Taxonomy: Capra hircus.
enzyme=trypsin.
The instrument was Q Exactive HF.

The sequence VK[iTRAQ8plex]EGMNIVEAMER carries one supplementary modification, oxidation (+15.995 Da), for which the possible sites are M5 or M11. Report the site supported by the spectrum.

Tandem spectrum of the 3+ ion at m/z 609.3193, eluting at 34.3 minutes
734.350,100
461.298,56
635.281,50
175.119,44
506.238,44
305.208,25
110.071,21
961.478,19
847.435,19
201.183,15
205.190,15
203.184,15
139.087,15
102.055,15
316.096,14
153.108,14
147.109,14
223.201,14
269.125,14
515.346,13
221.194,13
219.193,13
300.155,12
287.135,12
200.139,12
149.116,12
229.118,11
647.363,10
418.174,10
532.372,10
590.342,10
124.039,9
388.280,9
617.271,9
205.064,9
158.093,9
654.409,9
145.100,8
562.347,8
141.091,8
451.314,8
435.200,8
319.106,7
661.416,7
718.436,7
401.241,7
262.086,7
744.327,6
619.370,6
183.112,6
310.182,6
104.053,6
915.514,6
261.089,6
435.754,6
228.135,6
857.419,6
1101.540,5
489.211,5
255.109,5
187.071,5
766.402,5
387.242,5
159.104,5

A modification at M5 accounts for y4 at 506.238, y5 at 635.281 and y6 at 734.350, whereas one at M11 does not. Modification site M5, peptide VK[iTRAQ8plex]EGM[Oxidation]NIVEAMER.

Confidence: 99%
Fragment matches:
ion	m/z
imm E	102.055
imm M	104.053
y1-NH3	158.093
y1	175.119
internal EG	187.071
internal NI-CO	200.139
internal GM[Oxidation]	205.064
internal NI	228.135
internal VE	229.118
internal ME	261.089
internal M[Oxidation]N	262.086
y2-NH3	287.135
internal VEA	300.155
internal GM[Oxidation]N	319.106
y3-NH3	418.174
y3	435.200
y4-NH3	489.211
y4	506.238
b2-NH3	515.346
b2	532.372
internal K[iTRAQ8plex]E	562.347
y5-H2O	617.271
internal K[iTRAQ8plex]EG	619.370
y5	635.281
b3	661.416
b4	718.436
y6	734.350
internal K[iTRAQ8plex]EGM[Oxidation]	766.402
y7	847.435
b6-CH4SO	915.514
y8	961.478
y10-CH4SO	1101.540